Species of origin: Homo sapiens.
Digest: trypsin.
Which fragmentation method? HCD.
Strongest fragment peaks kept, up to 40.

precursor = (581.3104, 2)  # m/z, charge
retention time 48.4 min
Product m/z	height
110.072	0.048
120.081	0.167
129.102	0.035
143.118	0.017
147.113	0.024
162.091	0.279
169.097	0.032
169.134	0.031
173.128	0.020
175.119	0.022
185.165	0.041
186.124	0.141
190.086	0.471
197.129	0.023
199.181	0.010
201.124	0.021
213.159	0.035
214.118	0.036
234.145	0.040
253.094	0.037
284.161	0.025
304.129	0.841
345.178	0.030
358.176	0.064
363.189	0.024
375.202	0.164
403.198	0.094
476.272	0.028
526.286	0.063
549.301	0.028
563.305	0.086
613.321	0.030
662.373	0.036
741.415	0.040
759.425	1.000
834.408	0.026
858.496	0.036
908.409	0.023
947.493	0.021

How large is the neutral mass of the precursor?
M = (m/z − 1.00728) × 2 = 1160.606 Da.

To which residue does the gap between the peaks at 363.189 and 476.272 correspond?
The peaks are 113.083 apart, matching leucine or isoleucine (L/I) with residue mass 113.084.

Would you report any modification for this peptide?
Yes, modified as follows: acetylation on the N-terminus.

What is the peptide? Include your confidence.
[+42.0106]-FNVPVSLESK (0.99)

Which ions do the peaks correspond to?
120.081 imm F
129.102 y1-H2O
147.113 y1
162.091 a1
169.134 internal VP-CO
173.128 internal SL-CO
186.124 internal NV-CO
190.086 b1
197.129 internal VP
201.124 internal SL
214.118 internal NV
234.145 y2
284.161 internal PVS
304.129 b2
345.178 y3-H2O
363.189 y3
375.202 a3
403.198 b3
476.272 y4
526.286 internal PVSLE
563.305 y5
613.321 internal PVSLES
662.373 y6
741.415 y7-H2O
759.425 y7
858.496 y8

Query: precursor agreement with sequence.
Calculation gives m/z 581.3111, hence an error of -1.3 ppm.

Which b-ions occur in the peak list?
b1, b2 and b3.

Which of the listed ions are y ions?
y1, y2, y3, y4, y5, y6, y7 and y8.

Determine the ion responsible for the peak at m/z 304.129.
What appears at m/z 304.129 is b2, namely the first 2 residues (FN), charge 1+.